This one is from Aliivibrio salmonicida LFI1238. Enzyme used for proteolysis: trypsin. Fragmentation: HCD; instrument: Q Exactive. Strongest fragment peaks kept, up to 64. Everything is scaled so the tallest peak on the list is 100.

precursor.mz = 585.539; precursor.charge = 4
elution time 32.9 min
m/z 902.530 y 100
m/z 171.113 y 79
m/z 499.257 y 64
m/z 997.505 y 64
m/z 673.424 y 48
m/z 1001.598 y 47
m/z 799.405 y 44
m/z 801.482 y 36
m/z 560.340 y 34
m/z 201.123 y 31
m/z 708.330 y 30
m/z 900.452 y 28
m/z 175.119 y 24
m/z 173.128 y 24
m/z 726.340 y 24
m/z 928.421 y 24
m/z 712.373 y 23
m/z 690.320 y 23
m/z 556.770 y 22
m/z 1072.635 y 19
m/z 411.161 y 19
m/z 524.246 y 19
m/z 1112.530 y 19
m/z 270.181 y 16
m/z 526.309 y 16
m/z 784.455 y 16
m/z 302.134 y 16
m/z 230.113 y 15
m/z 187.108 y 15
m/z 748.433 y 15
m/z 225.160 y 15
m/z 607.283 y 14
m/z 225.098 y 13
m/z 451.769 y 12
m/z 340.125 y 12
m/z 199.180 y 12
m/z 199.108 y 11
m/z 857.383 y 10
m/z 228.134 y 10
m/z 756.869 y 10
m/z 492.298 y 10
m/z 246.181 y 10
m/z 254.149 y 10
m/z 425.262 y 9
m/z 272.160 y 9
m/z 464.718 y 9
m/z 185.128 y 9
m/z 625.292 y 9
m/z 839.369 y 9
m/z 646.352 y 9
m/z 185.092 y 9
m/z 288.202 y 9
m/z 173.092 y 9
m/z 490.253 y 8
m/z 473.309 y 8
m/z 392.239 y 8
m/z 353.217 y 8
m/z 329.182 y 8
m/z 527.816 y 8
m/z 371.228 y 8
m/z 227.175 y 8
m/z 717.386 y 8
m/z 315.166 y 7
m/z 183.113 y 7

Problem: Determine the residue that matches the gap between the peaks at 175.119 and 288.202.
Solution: For a gap of 113.083, the match is leucine or isoleucine (L/I), with residue mass 113.084.

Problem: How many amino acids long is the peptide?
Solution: A total of 22 residues.

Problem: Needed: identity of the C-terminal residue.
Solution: Arginine (R)

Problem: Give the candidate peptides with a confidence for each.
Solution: SHDALTTMALSVDPTSGETHLR - 0.99

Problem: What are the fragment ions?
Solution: 171.113 (int PT-CO); 499.257 (y9++); 997.505 (y9); 799.405 (y7); 201.123 (int LS); 708.330 (b7-H2O); 900.452 (y8); 175.119 (y1); 173.128 (int LS-CO); 726.340 (b7); 928.421 (b9); 712.373 (y6); 556.770 (y10++); 411.161 (b4); 524.246 (b5); 1112.530 (y10); 526.309 (y4); 302.134 (int SVD); 187.108 (int SV); 607.283 (b6-H2O); 225.098 (b2); 340.125 (b3); 199.108 (int PT); 857.383 (b8); 254.149 (int ALS-H2O); 425.262 (y3); 272.160 (int ALS); 464.718 (b9++); 185.128 (int AL); 625.292 (b6); 839.369 (b8-H2O); 288.202 (y2); 490.253 (y9-H2O++); 371.228 (int ALSV); 183.113 (int LS-H2O)